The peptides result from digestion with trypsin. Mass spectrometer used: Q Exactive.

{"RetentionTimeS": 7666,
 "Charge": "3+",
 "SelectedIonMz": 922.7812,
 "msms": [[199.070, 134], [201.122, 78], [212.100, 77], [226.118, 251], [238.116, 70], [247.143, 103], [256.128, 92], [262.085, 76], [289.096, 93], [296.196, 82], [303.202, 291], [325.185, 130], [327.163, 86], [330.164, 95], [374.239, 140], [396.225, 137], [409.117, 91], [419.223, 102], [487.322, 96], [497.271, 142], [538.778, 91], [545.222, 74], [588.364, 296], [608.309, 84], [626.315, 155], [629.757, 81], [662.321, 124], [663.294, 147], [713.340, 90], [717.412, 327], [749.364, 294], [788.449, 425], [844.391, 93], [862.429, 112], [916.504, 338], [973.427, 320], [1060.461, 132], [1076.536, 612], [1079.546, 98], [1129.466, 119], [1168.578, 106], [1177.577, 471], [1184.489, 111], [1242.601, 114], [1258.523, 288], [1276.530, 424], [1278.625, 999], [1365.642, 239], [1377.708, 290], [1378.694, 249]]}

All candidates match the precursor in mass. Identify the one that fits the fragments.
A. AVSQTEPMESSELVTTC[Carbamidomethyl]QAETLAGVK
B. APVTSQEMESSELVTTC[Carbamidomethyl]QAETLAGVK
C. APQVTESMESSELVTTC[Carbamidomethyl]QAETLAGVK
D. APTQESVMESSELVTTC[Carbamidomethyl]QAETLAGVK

The answer is C.

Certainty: 0.99
Fragment matches: 201.122 int VT; 226.118 int PQ; 262.085 int TC[Carbamidomethyl]; 289.096 int C[Carbamidomethyl]Q; 303.202 y3+; 325.185 int PQV; 330.164 int VTE; 374.239 y4+; 396.225 b4+; 487.322 y5+; 497.271 b5+; 538.778 y10++; 588.364 y6+; 608.309 b6-H2O+; 626.315 b6+; 713.340 b7+; 717.412 y7+; 788.449 y8+; 844.391 b8+; 916.504 y9+; 973.427 b9+; 1060.461 b10+; 1076.536 y10+; 1129.466 b11-H2O+; 1177.577 y11+; 1258.523 b12-H2O+; 1276.530 b12+; 1278.625 y12+; 1377.708 y13+